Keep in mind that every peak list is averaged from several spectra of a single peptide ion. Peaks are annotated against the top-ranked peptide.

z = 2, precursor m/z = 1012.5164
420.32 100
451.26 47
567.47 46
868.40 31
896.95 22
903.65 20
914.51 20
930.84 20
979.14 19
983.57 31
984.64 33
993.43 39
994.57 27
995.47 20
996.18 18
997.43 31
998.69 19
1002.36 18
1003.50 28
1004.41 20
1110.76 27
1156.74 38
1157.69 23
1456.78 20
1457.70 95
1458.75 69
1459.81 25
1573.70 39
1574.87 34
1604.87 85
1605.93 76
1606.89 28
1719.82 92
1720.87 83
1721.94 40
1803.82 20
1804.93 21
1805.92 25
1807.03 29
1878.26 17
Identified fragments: b1 420.32; y1 451.26; b2 567.47; y4 868.40; b5 914.51; y5 997.43; prec-H2O²⁺ 1003.50; y6 1110.76; b7 1156.74; b7 13C 1157.69; y9 1457.70; y9 13C 1458.75; b10 1573.70; b10 13C 1574.87; y10 1604.87; y10 13C 1605.93
Top hit: [iTRAQ8plex]-DFPSYIEC[Carbamidomethyl]QEK[iTRAQ8plex] (near certain)
Chemical formula: C76[13C]14H138N20[15N]2O28S | Calculated monoisotopic mass: 2023.0182 Da | Explained intensity: 53% | Source protein: Alpha-glucan phosphorylase 1 (PHS1, Q9LIB2) | Residues: 905-915 | Protein's organism: Arabidopsis thaliana

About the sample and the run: The origin of the sample is Arabidopsis thaliana. Tandem mass spectra were obtained by CID. Fragment masses are of low resolution, good to about 0.5 m/z.